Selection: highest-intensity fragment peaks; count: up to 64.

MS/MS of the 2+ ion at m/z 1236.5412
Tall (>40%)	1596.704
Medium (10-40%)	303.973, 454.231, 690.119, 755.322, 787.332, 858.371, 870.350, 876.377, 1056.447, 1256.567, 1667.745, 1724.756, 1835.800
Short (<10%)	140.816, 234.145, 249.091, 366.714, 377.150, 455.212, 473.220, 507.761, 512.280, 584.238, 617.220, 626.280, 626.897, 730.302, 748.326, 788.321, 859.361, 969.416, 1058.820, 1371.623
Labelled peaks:
1596.704  y15+
1056.447  y10+
870.350  y8+
1724.756  y17+
1256.567  y12+
876.377  b8+
454.231  y4+
787.332  b7-H2O+
755.322  y7+
1667.745  y16+
1835.800  y18-NH3+
858.371  b8-H2O+
626.280  y6+
249.091  int(TM[Oxidation])
748.326  b6+
788.321  b7-NH3+
234.145  y2+
377.150  int(TM[Oxidation]Q)
969.416  y9+
473.220  b4+
455.212  b4-H2O+
730.302  b6-H2O+
Candidate sequences:
1. EEITM[Oxidation]QGAPQDSISVDEGDGYSK: 0.99
Modified residues: oxidation on M5
Chemical formula: C101H158N26O44S
Calculated monoisotopic mass: 2471.0646 Da
Explained intensity: 79%
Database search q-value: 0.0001
Protein match: Ankyrin 2 (ANK2, A0AAA9T728)
Measured neutral mass: 2471.068 Da
Residues whose order the peaks leave open: E1-T4, M5-Q6, P9-D11, S12-I13, G18-D19, G20-Y21, S22-K23

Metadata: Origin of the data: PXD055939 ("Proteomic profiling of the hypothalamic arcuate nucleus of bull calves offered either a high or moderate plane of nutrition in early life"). The biological material was derived from Bos taurus. Conditions of this sample: material: hypothalamic arcuate nucleus. The peptides result from digestion with trypsin. Fragmentation was carried out by HCD, with Q Exactive HF as the instrument.